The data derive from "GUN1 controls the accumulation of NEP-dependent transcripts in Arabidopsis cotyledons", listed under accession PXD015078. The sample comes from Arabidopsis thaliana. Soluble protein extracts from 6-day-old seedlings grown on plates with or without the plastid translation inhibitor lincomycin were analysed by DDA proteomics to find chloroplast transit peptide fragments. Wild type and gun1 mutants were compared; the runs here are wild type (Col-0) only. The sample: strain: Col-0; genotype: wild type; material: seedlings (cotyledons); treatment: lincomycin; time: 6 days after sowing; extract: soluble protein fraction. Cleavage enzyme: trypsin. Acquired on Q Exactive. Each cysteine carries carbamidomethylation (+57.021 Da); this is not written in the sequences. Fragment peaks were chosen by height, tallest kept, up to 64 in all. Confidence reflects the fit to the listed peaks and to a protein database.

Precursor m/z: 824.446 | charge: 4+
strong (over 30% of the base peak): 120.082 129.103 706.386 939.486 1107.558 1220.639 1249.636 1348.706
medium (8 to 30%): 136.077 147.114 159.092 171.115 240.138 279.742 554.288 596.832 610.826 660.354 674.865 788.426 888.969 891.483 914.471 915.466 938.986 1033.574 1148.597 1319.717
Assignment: EKIWDHVAGAIVVTEAGGIVTDAAGKPLDFSK (prob. 0.90)
Molecular formula: C149H236N38O46; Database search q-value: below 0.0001; Observed mass: 3293.755 Da; Residues whose order the peaks leave open: E1-A10, T14-A16, G18-I19, G25-K26, P27-S31
Labelled peaks:
120.082 → F immonium
129.103 → y1-H2O
147.114 → y1
159.092 → W immonium
171.115 → VA internal
240.138 → b2-H2O
554.288 → b10++
610.826 → b11++
660.354 → b12++
674.865 → y13++
706.386 → y6
788.426 → y16++
888.969 → b17++
891.483 → y8
938.986 → y19++
1033.574 → y10
1107.558 → b10
1148.597 → y11
1220.639 → b11
1249.636 → y12
1319.717 → b12
1348.706 → y13